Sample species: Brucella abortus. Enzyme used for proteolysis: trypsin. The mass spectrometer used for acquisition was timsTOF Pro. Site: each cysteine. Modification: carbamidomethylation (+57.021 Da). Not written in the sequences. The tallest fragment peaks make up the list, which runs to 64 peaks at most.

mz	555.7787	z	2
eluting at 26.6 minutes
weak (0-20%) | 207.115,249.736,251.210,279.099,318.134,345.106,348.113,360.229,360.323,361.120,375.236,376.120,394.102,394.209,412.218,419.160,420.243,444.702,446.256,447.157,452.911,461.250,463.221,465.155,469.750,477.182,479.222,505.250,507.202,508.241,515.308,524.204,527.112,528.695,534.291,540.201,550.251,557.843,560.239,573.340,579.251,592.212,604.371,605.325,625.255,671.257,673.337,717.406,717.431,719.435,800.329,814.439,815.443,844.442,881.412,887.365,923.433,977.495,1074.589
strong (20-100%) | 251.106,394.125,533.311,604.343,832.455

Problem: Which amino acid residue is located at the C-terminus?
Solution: Arginine [R].

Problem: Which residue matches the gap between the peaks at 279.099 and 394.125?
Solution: The step is 115.026; aspartate (D) has residue mass 115.027 and matches it.

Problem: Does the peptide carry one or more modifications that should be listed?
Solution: Yes. On the peptide: deamidation on N1.

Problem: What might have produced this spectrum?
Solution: N[Deamidated]YDLAGTTVR [high]

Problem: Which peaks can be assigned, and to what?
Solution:
251.106	a2
279.099	b2
375.236	y3
376.120	b3-H2O
394.125	b3
463.221	internal-YDLA
533.311	y5
560.239	b5-H2O
604.343	y6
717.431	y7
814.439	y8-H2O
832.455	y8

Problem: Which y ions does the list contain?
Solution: y3, y5, y6, y7 and y8.

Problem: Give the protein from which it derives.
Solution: 25 kDa outer-membrane immunogenic protein (omp25, Q44664), residues 188 to 197.

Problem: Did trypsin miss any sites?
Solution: Zero missed sites.

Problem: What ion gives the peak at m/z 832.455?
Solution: That peak, m/z 832.455, is y8: the last 8 residues (DLAGTTVR), charge 1+.